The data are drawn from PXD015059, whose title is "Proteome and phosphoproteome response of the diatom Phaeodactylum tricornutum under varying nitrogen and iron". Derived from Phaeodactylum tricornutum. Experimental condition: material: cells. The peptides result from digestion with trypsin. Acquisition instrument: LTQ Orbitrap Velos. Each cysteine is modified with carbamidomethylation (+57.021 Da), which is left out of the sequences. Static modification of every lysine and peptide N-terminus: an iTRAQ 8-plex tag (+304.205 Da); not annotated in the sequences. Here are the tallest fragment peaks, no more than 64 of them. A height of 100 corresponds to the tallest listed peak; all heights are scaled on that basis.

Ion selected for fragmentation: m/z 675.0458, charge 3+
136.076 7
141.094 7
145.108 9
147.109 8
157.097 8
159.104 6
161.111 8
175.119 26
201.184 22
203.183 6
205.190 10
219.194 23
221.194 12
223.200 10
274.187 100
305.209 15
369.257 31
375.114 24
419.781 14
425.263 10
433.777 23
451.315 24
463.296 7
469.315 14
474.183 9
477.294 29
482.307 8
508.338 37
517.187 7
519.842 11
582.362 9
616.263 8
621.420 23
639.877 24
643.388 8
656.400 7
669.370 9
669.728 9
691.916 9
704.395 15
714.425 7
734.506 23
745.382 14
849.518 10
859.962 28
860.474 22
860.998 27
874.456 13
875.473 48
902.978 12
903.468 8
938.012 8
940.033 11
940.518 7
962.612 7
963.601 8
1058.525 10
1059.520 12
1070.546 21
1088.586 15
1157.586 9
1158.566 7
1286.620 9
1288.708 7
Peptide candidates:
1. KESPLDELNDVR (confidence 99%)
Mods: only the fixed ones; Calculated monoisotopic mass: 2022.1207 Da; Matched intensity: 41%; Protein: Plastid division protein FtsZ (PHATRDRAFT_56243, B7GDG0); Organism: Phaeodactylum tricornutum; Residues the ladder does not order: P4-L5, L8-D10
Peaks accounted for: 175.119: y1, 274.187: y2, 745.382: y6, 1070.546: y9, 1157.586: y10, 1286.620: y11, 369.257: b1²⁺, 433.777: b2²⁺, 477.294: b3²⁺, 582.362: b5²⁺, 639.877: b6²⁺, 704.395: b7²⁺, 875.473: b10²⁺, 849.518: b2-NH3, 425.263: b2-NH3²⁺, 669.370: p-NH3³⁺, 305.209: cleaved tag